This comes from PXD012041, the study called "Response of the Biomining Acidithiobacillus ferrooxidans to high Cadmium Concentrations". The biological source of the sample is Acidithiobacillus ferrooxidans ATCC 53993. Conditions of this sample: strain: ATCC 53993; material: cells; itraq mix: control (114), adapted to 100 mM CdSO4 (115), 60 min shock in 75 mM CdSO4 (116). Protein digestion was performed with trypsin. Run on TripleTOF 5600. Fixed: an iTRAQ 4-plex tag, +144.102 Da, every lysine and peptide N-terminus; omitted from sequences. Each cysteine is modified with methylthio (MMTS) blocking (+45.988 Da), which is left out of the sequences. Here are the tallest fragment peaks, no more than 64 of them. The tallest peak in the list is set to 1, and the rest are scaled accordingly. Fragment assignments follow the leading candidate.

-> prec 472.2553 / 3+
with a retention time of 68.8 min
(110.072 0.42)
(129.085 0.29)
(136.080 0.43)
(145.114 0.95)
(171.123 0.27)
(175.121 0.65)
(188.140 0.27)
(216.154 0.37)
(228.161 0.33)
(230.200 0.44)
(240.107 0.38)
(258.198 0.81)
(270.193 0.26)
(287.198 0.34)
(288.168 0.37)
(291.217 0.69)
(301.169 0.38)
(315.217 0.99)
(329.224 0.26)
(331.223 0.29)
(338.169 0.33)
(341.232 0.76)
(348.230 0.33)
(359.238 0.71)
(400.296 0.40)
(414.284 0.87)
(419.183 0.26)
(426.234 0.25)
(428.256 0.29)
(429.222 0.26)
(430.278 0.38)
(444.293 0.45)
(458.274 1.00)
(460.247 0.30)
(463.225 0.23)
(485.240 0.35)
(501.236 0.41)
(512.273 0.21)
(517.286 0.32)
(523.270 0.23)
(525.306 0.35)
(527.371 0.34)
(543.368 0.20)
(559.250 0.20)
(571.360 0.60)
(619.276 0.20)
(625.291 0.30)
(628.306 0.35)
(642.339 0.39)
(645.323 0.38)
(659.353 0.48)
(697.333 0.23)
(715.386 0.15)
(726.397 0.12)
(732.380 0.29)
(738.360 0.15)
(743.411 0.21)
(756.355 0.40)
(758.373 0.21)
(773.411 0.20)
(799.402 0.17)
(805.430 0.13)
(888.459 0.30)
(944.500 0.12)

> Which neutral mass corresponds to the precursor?
1413.744 Da, from (m/z − 1.00728) × 3.

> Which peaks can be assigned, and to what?
y1 at 175.121 | y5 at 645.323 | b1 at 258.198 | b2 at 329.224 | b3 at 458.274 | b4 at 571.360 | y5-NH3 at 628.306 | y6-NH3 at 756.355 | a1 at 230.200 | a3 at 430.278 | a4 at 543.368

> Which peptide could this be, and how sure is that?
IAEIAQQVNER (95%)

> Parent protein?
ATP-dependent protease ATPase subunit HslU (hslU, B5ENS6), residues 373 to 383.